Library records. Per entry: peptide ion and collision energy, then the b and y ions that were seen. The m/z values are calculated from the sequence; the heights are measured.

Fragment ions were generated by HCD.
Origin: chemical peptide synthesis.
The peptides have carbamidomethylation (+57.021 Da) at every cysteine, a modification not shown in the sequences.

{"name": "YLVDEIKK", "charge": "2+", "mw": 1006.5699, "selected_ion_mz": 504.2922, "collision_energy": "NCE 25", "moz": [147.113, 275.208, 277.155, 366.219, 376.223, 388.292, 422.761, 491.250, 517.334, 620.293, 632.361, 731.430, 733.377, 844.514], "h": [5, 4, 38, 4, 3, 3, 8, 2, 6, 2, 22, 100, 2, 16], "ann": ["y_1", "y_2", "b_2", "y_6 2+", "b_3", "y_3", "y_7 2+", "b_4", "y_4", "b_5", "y_5", "y_6", "b_6", "y_7"]}

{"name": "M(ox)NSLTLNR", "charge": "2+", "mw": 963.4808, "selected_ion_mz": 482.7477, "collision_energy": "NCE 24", "moz": [175.119, 252.150, 262.086, 289.162, 349.118, 402.246, 462.202, 503.294, 563.249, 616.378, 703.410, 817.453], "h": [9, 1, 76, 27, 30, 39, 6, 100, 4, 63, 84, 21], "ann": ["y_1", "y_4 2+", "b_2", "y_2", "b_3", "y_3", "b_4", "y_4", "b_5", "y_5", "y_6", "y_7"]}

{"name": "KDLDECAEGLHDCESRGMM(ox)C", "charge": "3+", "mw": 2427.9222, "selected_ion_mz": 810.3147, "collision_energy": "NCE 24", "moz": [179.048, 634.782, 649.723, 734.775, 979.352, 1093.407, 1150.921, 1161.379], "h": [33, 67, 33, 33, 33, 67, 100, 33], "ann": ["y_1", "b_11 2+", "y_10 2+", "y_12 2+", "y_16 2+", "y_18 2+", "y_19 2+", "y_9"]}

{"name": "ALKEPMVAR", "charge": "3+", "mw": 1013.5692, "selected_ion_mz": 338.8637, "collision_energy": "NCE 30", "moz": [175.119, 185.128, 221.637, 246.156, 270.163, 287.163, 313.223, 345.224, 385.217, 415.731, 442.266, 476.265, 539.319, 573.318, 670.359, 702.360], "h": [74, 7, 1, 49, 3, 9, 6, 100, 23, 4, 26, 20, 15, 52, 3, 17], "ann": ["y_1", "b_2", "b_4 2+", "y_2", "b_5 2+", "y_5 2+", "b_3", "y_3", "b_7 2+", "y_7 2+", "b_4", "y_4", "b_5", "y_5", "b_6", "y_6"]}

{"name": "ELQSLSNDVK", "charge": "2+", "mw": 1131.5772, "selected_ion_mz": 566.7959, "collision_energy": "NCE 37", "moz": [147.113, 243.134, 246.181, 338.187, 361.208, 458.225, 475.251, 562.283, 658.341, 675.367, 762.399, 772.384, 890.458], "h": [37, 15, 71, 2, 19, 7, 26, 100, 2, 34, 87, 2, 14], "ann": ["y_1", "b_2", "y_2", "y_6 2+", "y_3", "b_4", "y_4", "y_5", "b_6", "y_6", "y_7", "b_7", "y_8"]}

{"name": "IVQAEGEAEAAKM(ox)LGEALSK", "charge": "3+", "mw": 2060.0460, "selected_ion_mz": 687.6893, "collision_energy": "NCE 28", "moz": [147.113, 213.160, 234.145, 341.218, 347.229, 412.255, 418.266, 496.776, 532.294, 567.813, 604.330, 632.334, 667.853, 717.414, 732.374, 760.885, 825.406, 860.925, 864.450, 924.954, 974.488, 992.544, 1063.582, 1134.619, 1334.698], "h": [2, 37, 9, 19, 4, 5, 7, 3, 3, 6, 8, 6, 20, 5, 7, 44, 40, 95, 6, 100, 19, 5, 3, 3, 1], "ann": ["y_1", "b_2", "y_2", "b_3", "y_3", "b_4", "y_4", "y_9 2+", "y_10 2+", "y_11 2+", "y_6", "y_12 2+", "y_13 2+", "y_7", "y_14 2+", "y_15 2+", "y_16 2+", "y_17 2+", "y_8", "y_18 2+", "y_19 2+", "y_9", "y_10", "y_11", "y_13"]}

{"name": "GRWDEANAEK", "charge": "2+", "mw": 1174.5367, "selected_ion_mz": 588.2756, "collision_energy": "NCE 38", "moz": [147.113, 214.130, 276.155, 322.643, 347.193, 358.162, 400.209, 415.183, 450.702, 461.235, 515.236, 532.273, 644.279, 661.315, 715.316, 776.342, 829.359, 900.396, 962.421, 1029.438], "h": [55, 16, 18, 3, 16, 4, 3, 6, 7, 5, 56, 6, 58, 6, 61, 5, 100, 33, 3, 20], "ann": ["y_1", "b_2", "y_2", "b_5 2+", "y_3", "b_6 2+", "b_3", "b_7 2+", "b_8 2+", "y_4", "b_4", "y_5", "b_5", "y_6", "b_6", "y_7", "b_7", "b_8", "y_8", "b_9"]}

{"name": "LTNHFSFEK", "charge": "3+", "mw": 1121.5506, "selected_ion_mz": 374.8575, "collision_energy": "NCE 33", "moz": [147.113, 212.116, 215.139, 276.155, 397.695, 423.224, 454.717, 505.241, 510.256, 613.309, 657.324, 794.383, 908.426], "h": [100, 2, 6, 40, 57, 29, 15, 12, 66, 3, 82, 33, 3], "ann": ["y_1", "y_3 2+", "b_2", "y_2", "y_6 2+", "y_3", "y_7 2+", "y_8 2+", "y_4", "b_5", "y_5", "y_6", "y_7"]}

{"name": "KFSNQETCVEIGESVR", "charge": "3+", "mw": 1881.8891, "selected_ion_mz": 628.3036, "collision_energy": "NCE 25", "moz": [175.119, 274.187, 330.687, 361.219, 367.677, 395.209, 418.201, 490.262, 498.216, 524.758, 547.283, 547.750, 575.282, 605.304, 612.272, 660.367, 668.814, 697.324, 734.347, 789.410, 835.394, 888.479, 995.425, 1048.509, 1094.494, 1223.536], "h": [3, 2, 9, 9, 3, 3, 5, 12, 7, 3, 100, 10, 1, 5, 21, 53, 4, 1, 8, 53, 11, 16, 24, 6, 12, 24], "ann": ["y_1", "y_2", "y_6 2+", "y_3", "b_6 2+", "y_7 2+", "b_7 2+", "y_4", "b_8 2+", "y_9 2+", "y_5", "b_9 2+", "y_10 2+", "b_5", "b_10 2+", "y_6", "b_11 2+", "b_12 2+", "b_6", "y_7", "b_7", "y_8", "b_8", "y_9", "b_9", "b_10"]}